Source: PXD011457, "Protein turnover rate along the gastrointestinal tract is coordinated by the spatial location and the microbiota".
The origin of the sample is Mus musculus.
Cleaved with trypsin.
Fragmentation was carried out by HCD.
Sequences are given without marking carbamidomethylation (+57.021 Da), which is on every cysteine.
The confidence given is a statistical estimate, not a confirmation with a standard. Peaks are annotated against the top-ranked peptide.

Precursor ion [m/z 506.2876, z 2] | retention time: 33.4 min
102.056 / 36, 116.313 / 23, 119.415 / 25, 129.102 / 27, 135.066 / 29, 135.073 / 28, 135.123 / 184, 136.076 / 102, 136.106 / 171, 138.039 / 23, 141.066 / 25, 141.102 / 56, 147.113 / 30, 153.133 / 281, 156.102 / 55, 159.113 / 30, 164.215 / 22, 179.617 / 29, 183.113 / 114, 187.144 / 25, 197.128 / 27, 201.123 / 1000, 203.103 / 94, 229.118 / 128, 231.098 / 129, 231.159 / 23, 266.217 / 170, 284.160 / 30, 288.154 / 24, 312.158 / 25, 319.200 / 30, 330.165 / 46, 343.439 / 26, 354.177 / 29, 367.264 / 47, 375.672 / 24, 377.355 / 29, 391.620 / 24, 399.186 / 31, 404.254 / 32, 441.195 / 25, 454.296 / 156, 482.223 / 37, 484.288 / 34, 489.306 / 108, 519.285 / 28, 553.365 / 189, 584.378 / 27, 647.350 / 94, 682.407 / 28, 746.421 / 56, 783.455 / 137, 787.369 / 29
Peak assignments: 153.133 y1, 266.217 y2, 367.264 y3, 454.296 y4, 553.365 y5, 682.407 y6, 783.455 y7, 229.118 b2, 330.165 b3, 135.123 y1-H2O, 136.106 y1-NH3, 312.158 b3-H2O, 441.195 b4-H2O, 201.123 a2, 203.103 int TE-CO, 231.098 int TE, 288.154 int VST, 102.056 Imm-E
Assignment: DLTEVSTLK[Label:13C(6)] [confident, 99%]
PTMs: a heavy SILAC label on K9; Chemical formula: C37[13C]6H76N10O17; Error: +1.5 ppm; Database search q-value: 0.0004; From protein: DCC-interacting protein 13-beta (Appl2, Q8K3G9); Organism: Mus musculus; Order taken from the database: D1-L2